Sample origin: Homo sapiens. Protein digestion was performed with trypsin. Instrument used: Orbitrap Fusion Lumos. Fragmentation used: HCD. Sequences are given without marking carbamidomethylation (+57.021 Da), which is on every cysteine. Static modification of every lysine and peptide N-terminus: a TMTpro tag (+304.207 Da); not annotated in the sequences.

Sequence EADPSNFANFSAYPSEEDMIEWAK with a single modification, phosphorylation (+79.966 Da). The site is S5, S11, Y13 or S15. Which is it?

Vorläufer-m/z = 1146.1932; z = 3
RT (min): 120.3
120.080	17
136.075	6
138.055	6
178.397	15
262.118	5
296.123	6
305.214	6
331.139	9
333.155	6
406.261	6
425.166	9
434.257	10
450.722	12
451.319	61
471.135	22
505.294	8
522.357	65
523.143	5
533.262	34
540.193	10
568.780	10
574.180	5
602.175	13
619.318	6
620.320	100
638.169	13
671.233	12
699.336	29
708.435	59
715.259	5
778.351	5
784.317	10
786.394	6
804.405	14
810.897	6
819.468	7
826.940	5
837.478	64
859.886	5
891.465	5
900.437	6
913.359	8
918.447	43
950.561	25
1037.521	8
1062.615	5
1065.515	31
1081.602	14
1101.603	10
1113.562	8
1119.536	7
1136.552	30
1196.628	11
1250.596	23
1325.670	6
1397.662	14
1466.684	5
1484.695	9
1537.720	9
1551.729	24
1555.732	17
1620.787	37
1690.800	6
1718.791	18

Modified at S15: EADPSNFANFSAYPS[Phospho]EEDMIEWAK. Modification at S15 explains y11^2 at 859.886 and b13 at 1718.791; modification at Y13 does not. b11 at 1484.695, b12 at 1555.732 and b13 at 1718.791: consistent with S15, not with S11. The modification must be on S15, not on S5, to fit b6 at 918.447, b7 at 1065.515 and b8 at 1136.552.

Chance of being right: 0.99
Identified fragments: F immonium (120.080), Y immonium (136.075), internal NF (262.118), cleaved tag (305.214), internal NFA (333.155), a1 (406.261), b1 (434.257), y1 (451.319), b2 (505.294), y2 (522.357), internal PS[Phospho]EE (523.143), b3 (620.320), internal PS[Phospho]EED (638.169), y3 (708.435), b5-H2O (786.394), b5 (804.405), y11-H3PO4^2 (810.897), y4-H2O (819.468), y4 (837.478), y11^2 (859.886), b6-H2O (900.437), b6 (918.447), y5 (950.561), a7 (1037.521), b7 (1065.515), y6 (1081.602), b8-NH3 (1119.536), b8 (1136.552), y7 (1196.628), b9 (1250.596), y8 (1325.670), b10 (1397.662), b11-H2O (1466.684), b11 (1484.695), b12-H2O (1537.720), b12 (1555.732), y11-H3PO4 (1620.787), a13 (1690.800), b13 (1718.791)